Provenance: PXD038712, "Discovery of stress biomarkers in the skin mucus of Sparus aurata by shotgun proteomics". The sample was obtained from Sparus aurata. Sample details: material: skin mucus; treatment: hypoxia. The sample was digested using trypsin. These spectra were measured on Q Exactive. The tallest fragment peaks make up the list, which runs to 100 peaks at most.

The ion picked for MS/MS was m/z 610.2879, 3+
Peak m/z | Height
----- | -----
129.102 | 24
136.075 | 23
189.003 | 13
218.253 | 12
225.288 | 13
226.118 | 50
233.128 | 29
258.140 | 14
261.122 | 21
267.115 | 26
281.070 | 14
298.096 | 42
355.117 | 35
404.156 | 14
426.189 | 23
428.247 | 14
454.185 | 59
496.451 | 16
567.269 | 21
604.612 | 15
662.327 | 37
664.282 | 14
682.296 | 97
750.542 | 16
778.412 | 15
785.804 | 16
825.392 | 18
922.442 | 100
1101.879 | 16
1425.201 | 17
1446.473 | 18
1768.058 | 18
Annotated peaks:
* 922.44 = y7
* 682.30 = b6
* 454.19 = b4
* 226.12 = int PQ
* 298.10 = b2
* 662.33 = y5
* 355.12 = b3
* 233.13 = int PY-CO
* 129.10 = y1-H2O
* 426.19 = a4
* 136.08 = imm(Y)
* 261.12 = int PY
* 567.27 = b5
* 825.39 = y6
* 604.61 = precursor-NH3^3
* 404.16 = y3-NH3
* 664.28 = b6-H2O
Proposed peptide: C[+57.0215]HGVIDPQPYLQNC[+57.0215]K, confident
Monoisotopic mass: 1827.8396 Da | Protein's organism: Sparus aurata | Measured neutral mass: 1827.842 Da | Stretches of unproven order: C1-H2, P7-Q8, L11-K15